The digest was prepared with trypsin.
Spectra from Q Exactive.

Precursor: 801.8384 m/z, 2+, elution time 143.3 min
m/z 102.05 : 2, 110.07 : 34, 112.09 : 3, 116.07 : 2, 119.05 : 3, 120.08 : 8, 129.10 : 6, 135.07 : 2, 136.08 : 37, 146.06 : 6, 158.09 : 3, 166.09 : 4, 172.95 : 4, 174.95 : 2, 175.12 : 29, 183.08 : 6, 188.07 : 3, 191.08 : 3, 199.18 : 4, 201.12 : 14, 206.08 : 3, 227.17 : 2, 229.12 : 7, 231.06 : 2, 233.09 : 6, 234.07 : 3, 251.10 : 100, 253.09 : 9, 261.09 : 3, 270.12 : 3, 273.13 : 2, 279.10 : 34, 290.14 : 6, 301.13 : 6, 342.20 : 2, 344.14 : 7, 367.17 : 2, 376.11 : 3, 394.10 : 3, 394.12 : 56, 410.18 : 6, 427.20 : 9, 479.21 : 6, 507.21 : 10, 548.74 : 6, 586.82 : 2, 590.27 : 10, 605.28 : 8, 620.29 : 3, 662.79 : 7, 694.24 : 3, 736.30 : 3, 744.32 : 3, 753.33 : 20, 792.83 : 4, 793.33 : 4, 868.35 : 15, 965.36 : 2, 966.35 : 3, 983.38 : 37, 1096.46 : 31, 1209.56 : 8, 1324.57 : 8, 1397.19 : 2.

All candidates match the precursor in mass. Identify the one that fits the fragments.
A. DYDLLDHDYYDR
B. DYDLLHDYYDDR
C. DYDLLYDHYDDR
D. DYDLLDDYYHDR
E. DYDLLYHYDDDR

Chosen: D (DYDLLDDYYHDR).

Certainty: near certain
Ion assignments:
y_1	175.12
y_2	290.14
y_3	427.20
y_4	590.27
y_5	753.33
y_6	868.35
y_7	983.38
y_8	1096.46
y_8++	548.74
y_9	1209.56
y_9++	605.28
y_10	1324.57
y_10++	662.79
y_11++	744.32
b_2	279.10
b_3	394.12
b_4	507.21
b_5	620.29
y_1-NH3	158.09
y_3-NH3	410.18
y_5-NH3	736.30
y_7-H2O	965.36
y_7-NH3	966.35
b_2-H2O	261.09
b_3-H2O	376.11
a_2	251.10
a_4	479.21
precursor-H2O++	792.83
precursor-NH3++	793.33
internal-LL-CO	199.18
internal-DL-CO	201.12
internal-LL	227.17
internal-DL	229.12
internal-DD	231.06
internal-HD	253.09
internal-YH-CO	273.13
internal-YH	301.13
internal-DLL	342.20
internal-LDD	344.14
imm. H	110.07
imm. R-NH3	112.09
imm. Y	136.08